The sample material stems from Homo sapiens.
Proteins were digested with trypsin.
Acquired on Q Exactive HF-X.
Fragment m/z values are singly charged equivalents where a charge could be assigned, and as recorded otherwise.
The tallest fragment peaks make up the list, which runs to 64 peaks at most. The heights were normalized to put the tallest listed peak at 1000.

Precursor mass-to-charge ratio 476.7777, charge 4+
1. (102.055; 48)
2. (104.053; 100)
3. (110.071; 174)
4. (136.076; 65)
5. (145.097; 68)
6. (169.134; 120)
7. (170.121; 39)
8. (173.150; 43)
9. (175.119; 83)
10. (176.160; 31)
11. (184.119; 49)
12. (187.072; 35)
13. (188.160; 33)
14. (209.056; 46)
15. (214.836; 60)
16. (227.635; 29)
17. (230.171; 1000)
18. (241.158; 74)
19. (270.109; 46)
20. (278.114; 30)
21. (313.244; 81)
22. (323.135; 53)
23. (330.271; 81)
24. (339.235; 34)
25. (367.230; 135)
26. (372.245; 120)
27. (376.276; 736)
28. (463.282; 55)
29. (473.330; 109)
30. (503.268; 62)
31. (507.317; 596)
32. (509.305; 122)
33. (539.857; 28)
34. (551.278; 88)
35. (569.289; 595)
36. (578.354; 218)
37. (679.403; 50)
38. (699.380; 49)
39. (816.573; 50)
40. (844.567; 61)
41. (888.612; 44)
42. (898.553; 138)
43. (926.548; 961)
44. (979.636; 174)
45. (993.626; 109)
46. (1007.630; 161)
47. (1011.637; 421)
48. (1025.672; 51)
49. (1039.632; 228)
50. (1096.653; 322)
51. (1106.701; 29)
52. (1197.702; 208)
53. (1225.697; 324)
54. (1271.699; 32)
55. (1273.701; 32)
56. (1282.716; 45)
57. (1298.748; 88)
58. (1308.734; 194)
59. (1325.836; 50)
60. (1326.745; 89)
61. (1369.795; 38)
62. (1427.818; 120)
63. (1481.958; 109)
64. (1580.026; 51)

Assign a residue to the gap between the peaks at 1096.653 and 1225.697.
The peaks are 129.044 apart, matching glutamate (E) with residue mass 129.043.

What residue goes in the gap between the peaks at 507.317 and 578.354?
The gap comes to 71.037. The residue that fits is alanine (A), residue mass 71.037.

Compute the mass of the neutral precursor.
1903.082 Da, calculated as (m/z − 1.00728) × 4.

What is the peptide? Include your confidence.
[+229.1629]-HSDK[+229.1629]IGETAMK[+229.1629] 99%

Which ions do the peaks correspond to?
{"102.055": "imm E", "104.053": "imm M", "110.071": "imm H", "184.119": "b1(2+)", "187.072": "GE internal", "227.635": "b2(2+)", "230.171": "intact tag", "339.235": "a1", "367.230": "b1", "376.276": "y1", "507.317": "y2", "551.278": "b3-H2O", "569.289": "b3", "578.354": "y3", "679.403": "y4", "898.553": "a4", "926.548": "b4", "1011.637": "a5", "1039.632": "b5", "1096.653": "b6", "1197.702": "a7", "1225.697": "b7", "1298.748": "a8", "1308.734": "b8-H2O", "1326.745": "b8"}

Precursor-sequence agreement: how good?
We calculate m/z 476.7774, so the error is +0.6 ppm.

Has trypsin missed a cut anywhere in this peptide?
The sequence shows 1: after K4.

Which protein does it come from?
Exocyst complex component 6 (EXOC6, Q8TAG9), residues 210 to 220 (not unique: other genes encoding it, 1).